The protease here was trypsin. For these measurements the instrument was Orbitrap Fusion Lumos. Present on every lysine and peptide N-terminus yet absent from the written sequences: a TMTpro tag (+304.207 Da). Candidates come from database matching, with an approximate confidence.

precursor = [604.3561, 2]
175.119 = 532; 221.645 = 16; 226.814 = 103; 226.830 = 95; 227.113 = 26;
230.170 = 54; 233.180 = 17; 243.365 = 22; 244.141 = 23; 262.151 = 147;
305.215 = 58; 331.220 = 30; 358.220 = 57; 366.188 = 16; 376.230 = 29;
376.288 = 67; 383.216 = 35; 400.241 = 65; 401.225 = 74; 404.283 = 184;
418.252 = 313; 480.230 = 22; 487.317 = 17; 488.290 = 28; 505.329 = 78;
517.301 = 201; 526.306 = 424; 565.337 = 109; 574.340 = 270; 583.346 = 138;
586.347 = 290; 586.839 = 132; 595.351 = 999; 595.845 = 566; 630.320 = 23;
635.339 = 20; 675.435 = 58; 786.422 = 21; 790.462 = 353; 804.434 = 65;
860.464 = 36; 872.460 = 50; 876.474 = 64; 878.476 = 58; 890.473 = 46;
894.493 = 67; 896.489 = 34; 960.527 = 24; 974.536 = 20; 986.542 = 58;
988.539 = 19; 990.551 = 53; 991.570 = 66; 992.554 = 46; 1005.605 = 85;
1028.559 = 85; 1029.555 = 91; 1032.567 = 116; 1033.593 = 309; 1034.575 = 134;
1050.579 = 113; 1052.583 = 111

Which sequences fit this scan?
VTVADSRR - 95%

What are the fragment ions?
  595.351 precursor-H2O++
  595.845 precursor-NH3++
  175.119 y1
  790.462 b5
  418.252 y3
  1033.593 b7
  517.301 b7++
  404.283 b1
  1005.605 a7
  505.329 b2
  401.225 y3-NH3
  376.288 a1
  804.434 y7
  400.241 y3-H2O
  305.215 whole tag
  675.435 b4
  331.220 y2
  244.141 internal SR
  786.422 y7-H2O
  487.317 b2-H2O

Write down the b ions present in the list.
b1, b2, b4, b5 and b7.

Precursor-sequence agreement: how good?
The calculated m/z comes out at 604.3575, for an error of -2.4 ppm.

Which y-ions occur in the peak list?
y1, y2, y3 and y7.

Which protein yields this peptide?
Small ribosomal subunit protein bS16 (rpsP, P62227), residues 20 to 27.